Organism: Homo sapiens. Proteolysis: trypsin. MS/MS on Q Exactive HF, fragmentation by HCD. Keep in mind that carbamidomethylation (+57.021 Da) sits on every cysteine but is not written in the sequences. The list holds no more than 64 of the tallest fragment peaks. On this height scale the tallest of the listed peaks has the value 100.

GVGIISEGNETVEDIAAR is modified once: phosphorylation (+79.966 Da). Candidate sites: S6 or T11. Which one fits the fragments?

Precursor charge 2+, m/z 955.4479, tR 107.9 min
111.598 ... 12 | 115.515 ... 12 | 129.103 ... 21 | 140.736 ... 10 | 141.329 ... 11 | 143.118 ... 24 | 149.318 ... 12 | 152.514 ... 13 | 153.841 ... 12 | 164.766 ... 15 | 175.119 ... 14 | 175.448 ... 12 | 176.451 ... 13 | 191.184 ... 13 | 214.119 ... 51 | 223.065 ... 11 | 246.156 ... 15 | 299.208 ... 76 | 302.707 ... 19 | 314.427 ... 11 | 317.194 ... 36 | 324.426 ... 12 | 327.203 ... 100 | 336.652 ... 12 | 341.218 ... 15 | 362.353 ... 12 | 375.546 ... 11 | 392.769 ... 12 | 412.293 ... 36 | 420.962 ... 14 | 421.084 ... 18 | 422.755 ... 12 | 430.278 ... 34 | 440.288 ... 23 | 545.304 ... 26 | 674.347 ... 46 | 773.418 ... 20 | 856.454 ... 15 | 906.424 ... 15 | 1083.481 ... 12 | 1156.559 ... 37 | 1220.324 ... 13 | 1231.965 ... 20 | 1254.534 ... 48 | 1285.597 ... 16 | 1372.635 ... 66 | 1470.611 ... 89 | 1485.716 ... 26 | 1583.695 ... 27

The modification is on T11: GVGIISEGNET[Phospho]VEDIAAR. For y9 at 1083.481 and y11 at 1254.534, T11 gives a match and placement on S6 gives none.

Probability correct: 0.99
Explained peaks: 129.10 -> a2; 175.12 -> y1; 214.12 -> b3; 246.16 -> y2; 299.21 -> a4; 317.19 -> y3; 327.20 -> b4; 412.29 -> a5; 430.28 -> y4; 440.29 -> b5; 545.30 -> y5; 674.35 -> y6; 773.42 -> y7; 856.45 -> y8-H3PO4; 1083.48 -> y9; 1156.56 -> y11-H3PO4; 1254.53 -> y11; 1285.60 -> y12-H3PO4; 1372.64 -> y13-H3PO4; 1470.61 -> y13; 1485.72 -> y14-H3PO4; 1583.70 -> y14